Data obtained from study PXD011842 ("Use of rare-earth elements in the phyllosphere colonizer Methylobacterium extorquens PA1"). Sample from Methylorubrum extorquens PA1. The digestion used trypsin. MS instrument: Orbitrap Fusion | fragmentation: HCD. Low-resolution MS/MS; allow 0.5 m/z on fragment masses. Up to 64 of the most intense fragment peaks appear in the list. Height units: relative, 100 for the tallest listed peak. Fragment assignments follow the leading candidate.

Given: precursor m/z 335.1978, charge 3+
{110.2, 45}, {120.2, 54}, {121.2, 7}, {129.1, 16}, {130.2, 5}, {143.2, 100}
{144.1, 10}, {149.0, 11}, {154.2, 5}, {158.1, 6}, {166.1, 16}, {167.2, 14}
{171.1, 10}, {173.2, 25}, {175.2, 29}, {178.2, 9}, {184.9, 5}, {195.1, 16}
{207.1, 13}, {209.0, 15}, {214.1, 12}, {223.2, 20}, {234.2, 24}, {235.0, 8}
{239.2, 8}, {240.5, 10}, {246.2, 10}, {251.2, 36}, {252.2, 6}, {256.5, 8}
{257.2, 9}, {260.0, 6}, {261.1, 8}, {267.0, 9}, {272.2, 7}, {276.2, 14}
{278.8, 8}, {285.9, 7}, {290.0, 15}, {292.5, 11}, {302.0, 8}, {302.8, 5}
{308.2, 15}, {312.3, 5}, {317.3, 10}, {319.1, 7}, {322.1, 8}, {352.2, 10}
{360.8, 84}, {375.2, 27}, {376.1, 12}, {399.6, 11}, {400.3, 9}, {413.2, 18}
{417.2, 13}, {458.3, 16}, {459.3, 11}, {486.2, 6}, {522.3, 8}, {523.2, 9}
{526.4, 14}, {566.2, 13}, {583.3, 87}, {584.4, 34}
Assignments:
y_1 +R	175.2
y_2 +T	276.2
y_3 +H	413.2
y_4 +L	526.4
y_5 +G	583.3
y_6^2 +H	360.8
y_7^2 +L	417.2
b_2 +GI	171.1
y_1-NH3	158.1
a_2	143.2
H immonium	110.2
y_5 isotope	584.4
Top hit: GILHGLHTR
How sure: confident
Other candidates: -
Precursor error: -0.7 ppm
Share of listed intensity explained: 42%
Bond coverage: 7 of 8
Source protein: DNA gyrase subunit B (gyrB, A0A2N9ARK0)
Residues the ladder does not order: G1-I2